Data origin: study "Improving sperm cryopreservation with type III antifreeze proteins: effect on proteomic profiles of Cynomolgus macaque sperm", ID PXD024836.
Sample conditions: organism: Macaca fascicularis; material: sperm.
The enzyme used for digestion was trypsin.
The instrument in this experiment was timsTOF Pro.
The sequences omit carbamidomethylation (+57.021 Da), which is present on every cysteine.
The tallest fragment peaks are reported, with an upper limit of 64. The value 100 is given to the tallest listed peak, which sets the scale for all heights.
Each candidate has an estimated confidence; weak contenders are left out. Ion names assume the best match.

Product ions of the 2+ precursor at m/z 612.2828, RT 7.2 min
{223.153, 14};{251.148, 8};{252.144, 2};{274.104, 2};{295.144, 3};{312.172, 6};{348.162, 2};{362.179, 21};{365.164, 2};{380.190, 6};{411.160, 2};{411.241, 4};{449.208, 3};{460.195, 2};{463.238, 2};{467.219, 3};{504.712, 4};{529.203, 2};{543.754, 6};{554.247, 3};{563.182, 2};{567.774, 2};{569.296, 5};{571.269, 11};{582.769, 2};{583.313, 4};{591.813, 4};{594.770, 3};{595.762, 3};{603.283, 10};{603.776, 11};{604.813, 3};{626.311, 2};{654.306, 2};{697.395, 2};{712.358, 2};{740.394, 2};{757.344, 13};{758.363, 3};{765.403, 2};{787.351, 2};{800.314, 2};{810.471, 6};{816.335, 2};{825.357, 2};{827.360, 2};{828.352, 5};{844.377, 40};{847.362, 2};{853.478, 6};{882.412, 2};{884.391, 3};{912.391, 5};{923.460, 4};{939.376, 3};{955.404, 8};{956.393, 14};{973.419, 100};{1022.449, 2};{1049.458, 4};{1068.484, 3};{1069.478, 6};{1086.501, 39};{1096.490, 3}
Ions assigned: a(2)+ at 223.153 | b(2)+ at 251.148 | y(2)-NH3+ at 295.144 | y(2)+ at 312.172 | b(3)-H2O+ at 362.179 | b(3)+ at 380.190 | y(3)+ at 411.241 | b(4)-H2O+ at 449.208 | b(4)+ at 467.219 | y(8)++ at 543.754 | y(4)-NH3+ at 554.247 | internal ESWC at 563.182 | y(4)+ at 571.269 | prec-H2O++ at 603.283 | y(5)+ at 757.344 | y(6)+ at 844.377 | a(7)+ at 884.391 | b(7)+ at 912.391 | y(7)-H2O+ at 955.404 | y(7)-NH3+ at 956.393 | y(7)+ at 973.419 | b(8)+ at 1049.458 | y(8)-H2O+ at 1068.484 | y(8)-NH3+ at 1069.478 | y(8)+ at 1086.501
Shortlist:
1. HLESWCVHR (very high)
Modified residues: only the fixed ones
Mass error: -12.7 ppm
Share of listed intensity explained: 75%
Bond coverage: 8 of 8
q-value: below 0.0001